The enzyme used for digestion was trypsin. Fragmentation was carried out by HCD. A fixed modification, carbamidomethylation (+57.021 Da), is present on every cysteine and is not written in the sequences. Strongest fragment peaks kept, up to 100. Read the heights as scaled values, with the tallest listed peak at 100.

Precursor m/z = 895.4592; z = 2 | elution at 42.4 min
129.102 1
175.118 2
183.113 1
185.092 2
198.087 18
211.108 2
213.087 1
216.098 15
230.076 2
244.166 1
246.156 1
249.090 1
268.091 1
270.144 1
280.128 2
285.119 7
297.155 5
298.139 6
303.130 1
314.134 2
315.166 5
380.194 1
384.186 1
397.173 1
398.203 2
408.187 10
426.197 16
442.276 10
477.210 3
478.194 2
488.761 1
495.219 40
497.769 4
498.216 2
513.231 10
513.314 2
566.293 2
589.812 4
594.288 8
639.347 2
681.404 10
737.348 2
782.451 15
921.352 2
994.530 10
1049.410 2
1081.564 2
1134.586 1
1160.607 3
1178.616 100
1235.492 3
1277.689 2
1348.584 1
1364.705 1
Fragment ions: y1 175.12; a2 183.11; int PS 185.09; int SQ-H2O 198.09; b2 211.11; int PD 213.09; int SQ 216.10; y2 246.16; a3 270.14; b3-H2O 280.13; int SQS-H2O 285.12; int VSQ-H2O 297.16; b3 298.14; int SQS 303.13; int PDT 314.13; int VSQ 315.17; int PSPD 397.17; a4 398.20; b4-H2O 408.19; b4 426.20; y4 442.28; y10-H2O(2+) 488.76; b5-H2O 495.22; y10(2+) 497.77; int PSPDT 498.22; b5 513.23; y5 513.31; y12(2+) 589.81; b6-H2O 594.29; y13(2+) 639.35; y7 681.40; y8 782.45; y10 994.53; y11 1081.56; y12-H2O 1160.61; y12 1178.62; y13 1277.69; y14 1364.71
Putative peptide: [Gln->pyro-Glu]-QVSQSVPSPDTPAAPVAR
Confidence: 0.99
PTMs: cyclisation to pyroglutamate on the N-terminus
Share of listed intensity explained: 92%
Cleavages seen: 13 of 17
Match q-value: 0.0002
Measured neutral mass: 1788.904 Da
Order not fixed by the main ion series: Q1-V2, P9-D10, P12-A13, P15-V16